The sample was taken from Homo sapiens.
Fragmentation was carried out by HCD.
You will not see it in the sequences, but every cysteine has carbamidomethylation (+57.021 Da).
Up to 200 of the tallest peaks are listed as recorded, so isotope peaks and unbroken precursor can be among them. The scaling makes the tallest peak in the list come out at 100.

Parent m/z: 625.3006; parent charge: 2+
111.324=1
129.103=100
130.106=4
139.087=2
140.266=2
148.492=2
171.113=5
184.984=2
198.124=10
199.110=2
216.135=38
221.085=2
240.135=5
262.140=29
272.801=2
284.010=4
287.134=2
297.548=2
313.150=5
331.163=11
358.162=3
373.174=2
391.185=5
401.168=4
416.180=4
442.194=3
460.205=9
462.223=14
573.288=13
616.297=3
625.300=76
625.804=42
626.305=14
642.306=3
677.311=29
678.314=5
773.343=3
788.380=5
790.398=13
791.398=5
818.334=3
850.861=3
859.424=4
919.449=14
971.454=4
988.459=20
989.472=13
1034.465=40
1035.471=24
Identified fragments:
- 198.12: b2-H2O
- 199.11: b2-NH3
- 216.14: b2
- 262.14: y2
- 287.13: y5-NH3 2+
- 313.15: b3-H2O
- 331.16: b3
- 358.16: internal DEL
- 373.17: y3-H2O
- 391.19: y3
- 416.18: internal SQAE
- 442.19: b4-H2O
- 460.21: b4
- 462.22: y4
- 573.29: b5
- 616.30: parent-H2O 2+
- 625.30: parent 2+
- 625.80: parent 2+ iso1
- 626.31: parent 2+ iso2
- 642.31: b6-H2O
- 677.31: y6
- 678.31: y6 iso1
- 788.38: b7
- 790.40: y7
- 791.40: y7 iso1
- 859.42: b8
- 919.45: y8
- 988.46: b9
- 1034.47: y9
- 1035.47: y9 iso1
Top candidate: SKDELSQAEKD
Conf.: almost certain
Competing matches: none
Elemental formula: C50H84N14O23; Theoretical neutral mass: 1248.5834 Da; Error: +2.6 ppm; Matched intensity: 73%; Cleavages seen: 7 of 10; From protein: Disabled homolog 2-interacting protein (DAB2IP, Q5VWQ8); Location: 1031-1041; Protein's organism: Homo sapiens; Stretches of unproven order: S1-K2, S6-Q7, K10-D11